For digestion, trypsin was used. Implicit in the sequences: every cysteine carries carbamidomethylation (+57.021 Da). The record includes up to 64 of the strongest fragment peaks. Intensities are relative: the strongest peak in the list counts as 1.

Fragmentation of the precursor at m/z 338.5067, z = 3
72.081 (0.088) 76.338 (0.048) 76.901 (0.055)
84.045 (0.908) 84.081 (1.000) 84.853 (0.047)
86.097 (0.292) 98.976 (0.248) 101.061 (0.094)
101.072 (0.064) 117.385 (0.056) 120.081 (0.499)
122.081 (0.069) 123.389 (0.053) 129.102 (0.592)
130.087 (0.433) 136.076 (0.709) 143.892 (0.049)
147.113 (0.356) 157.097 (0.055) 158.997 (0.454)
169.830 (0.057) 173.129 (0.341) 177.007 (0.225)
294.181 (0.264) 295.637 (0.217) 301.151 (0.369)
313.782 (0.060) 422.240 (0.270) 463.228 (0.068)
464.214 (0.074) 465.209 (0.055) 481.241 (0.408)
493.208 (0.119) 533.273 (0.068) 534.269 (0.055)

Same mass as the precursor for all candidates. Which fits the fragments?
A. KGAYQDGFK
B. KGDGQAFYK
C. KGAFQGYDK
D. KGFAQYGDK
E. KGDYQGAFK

KGDYQGAFK (E). Totals of matched b and y ions: 2 for A, 2 for B, 1 for C, 1 for D and 5 for E.

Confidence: 99%
Peak annotations:
84.08 → imm K-17
84.05 → imm Q-17
136.08 → imm Y
129.10 → y1-18
120.08 → imm F
130.09 → y1-17
301.15 → b3
147.11 → y1
422.24 → y4
294.18 → y2
464.21 → b4
533.27 → y5-17
101.07 → imm Q